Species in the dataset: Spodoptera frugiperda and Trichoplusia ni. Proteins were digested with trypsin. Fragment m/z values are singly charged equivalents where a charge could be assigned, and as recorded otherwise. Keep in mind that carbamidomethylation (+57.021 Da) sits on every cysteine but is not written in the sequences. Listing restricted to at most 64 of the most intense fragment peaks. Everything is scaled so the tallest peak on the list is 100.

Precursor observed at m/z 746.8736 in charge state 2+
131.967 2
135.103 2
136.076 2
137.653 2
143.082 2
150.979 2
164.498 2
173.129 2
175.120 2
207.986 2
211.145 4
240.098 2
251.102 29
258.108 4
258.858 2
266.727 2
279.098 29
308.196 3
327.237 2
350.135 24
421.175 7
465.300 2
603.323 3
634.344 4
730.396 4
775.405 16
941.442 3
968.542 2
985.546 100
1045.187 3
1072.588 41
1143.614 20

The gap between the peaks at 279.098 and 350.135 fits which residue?
The gap equals 71.037 and corresponds to alanine (A), which has a residue mass of 71.037.

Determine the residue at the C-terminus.
Arginine, R.

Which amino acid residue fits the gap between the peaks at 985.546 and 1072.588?
The step is 87.042; serine (S) has residue mass 87.032 and matches it.

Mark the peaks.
{"y1+ +R": 175.120, "y5+": 603.323, "y7+ +TA": 775.405, "y9+ +PL": 985.546, "y10+ +S": 1072.588, "y11+ +A": 1143.614, "b2+ +DY": 279.098, "b3+ +A": 350.135, "b4+ +A": 421.175, "a2+": 251.102, "internal-AA": 143.082, "internal-PL": 211.145, "immonium Y": 136.076}

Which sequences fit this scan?
DYAASPLTANSLNR (0.99)

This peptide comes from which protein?
Katanin p80 WD40 repeat-containing subunit B1 (LOC113501011, A0A7E5WBI4, Trichoplusia ni), residues 495 to 508.

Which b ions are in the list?
b2, b3 and b4.